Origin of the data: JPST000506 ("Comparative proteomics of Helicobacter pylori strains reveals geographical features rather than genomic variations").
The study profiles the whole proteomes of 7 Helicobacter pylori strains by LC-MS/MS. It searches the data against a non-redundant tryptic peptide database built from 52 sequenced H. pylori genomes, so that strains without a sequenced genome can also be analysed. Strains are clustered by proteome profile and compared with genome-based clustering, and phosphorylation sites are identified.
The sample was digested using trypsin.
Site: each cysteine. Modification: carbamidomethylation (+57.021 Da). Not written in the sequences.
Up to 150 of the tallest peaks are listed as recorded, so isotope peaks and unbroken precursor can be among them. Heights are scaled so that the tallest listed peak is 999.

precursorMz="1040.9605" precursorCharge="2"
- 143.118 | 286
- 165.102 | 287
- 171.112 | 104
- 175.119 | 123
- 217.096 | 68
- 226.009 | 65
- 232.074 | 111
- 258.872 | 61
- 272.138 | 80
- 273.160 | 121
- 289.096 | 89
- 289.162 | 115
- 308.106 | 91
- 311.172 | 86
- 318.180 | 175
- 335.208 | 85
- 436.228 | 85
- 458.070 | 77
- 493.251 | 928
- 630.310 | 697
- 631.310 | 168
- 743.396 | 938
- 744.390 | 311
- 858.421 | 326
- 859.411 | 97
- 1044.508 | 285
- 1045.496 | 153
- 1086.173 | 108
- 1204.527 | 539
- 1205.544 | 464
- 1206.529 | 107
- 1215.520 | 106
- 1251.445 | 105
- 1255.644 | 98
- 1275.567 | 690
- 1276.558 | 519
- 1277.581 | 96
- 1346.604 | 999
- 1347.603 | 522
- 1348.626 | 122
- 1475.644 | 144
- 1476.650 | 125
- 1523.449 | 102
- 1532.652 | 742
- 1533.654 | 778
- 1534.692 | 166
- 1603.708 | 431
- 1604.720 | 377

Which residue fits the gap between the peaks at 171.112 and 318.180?
With a residue mass of 147.068, phenylalanine (F) matches the gap of 147.068.

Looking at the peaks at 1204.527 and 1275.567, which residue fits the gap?
It works out to 71.040, which fits alanine (A) (residue mass 71.037).

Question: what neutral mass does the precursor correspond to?
2079.906 Da [(m/z − 1.00728) × 2].

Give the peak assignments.
y11 1346.60, y6 743.40, y4 493.25, y13 isotope 1533.65, y13 1532.65, y5 630.31, y10 1275.57, y9 1204.53, y11 isotope 1347.60, y14 1603.71, y14 isotope 1604.72, y7 858.42, a2 143.12, y8 1044.51, b3 318.18, y5 isotope 631.31, y12 1475.64, y12 isotope 1476.65, y1 175.12, y2 289.16, internal CA 232.07, b2 171.11, internal FC 308.11, internal CAG 289.10, y3 436.23, y2-NH3 272.14

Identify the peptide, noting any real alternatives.
GLFCAGEAACWDLHGFNR
P(correct): 99%

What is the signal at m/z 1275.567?
The signal at m/z 1275.567 corresponds to y10, namely the last 10 residues (ACWDLHGFNR), charge 1+.

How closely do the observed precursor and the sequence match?
The computed m/z is 1040.9595; the error is therefore +1.0 ppm.

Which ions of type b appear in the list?
b2 and b3.

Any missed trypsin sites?
No.